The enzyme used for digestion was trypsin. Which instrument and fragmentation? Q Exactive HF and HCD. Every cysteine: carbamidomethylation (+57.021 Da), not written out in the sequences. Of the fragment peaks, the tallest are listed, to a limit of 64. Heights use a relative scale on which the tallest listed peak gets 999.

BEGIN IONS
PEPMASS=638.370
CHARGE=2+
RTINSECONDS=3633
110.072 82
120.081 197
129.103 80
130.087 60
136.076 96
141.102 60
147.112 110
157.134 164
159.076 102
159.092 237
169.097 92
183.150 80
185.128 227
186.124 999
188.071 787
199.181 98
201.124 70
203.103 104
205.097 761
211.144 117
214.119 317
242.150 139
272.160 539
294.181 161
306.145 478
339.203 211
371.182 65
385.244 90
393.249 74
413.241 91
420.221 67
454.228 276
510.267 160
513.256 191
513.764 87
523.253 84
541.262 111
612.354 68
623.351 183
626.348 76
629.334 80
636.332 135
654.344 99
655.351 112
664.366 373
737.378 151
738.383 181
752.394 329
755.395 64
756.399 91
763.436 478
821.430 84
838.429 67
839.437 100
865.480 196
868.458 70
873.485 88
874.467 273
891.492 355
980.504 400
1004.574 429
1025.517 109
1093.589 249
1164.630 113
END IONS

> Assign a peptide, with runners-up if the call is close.
TGILQVGDVVFK (99%)

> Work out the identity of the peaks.
* 120.08 = imm F
* 129.10 = y1-18
* 130.09 = y1-17
* 147.11 = y1
* 159.08 = b2
* 272.16 = b3
* 294.18 = y2
* 385.24 = b4
* 393.25 = y3
* 664.37 = y6
* 763.44 = y7
* 865.48 = b9-18
* 873.49 = y8-18
* 874.47 = y8-17
* 891.49 = y8
* 1004.57 = y9
Probable second peptide in the scan: LALDLEIATYR [z=2] - b2 185.13, b4 413.24, y4 510.27, y5 623.35, y6 752.39, y8 980.50, y9 1093.59, y10 1164.63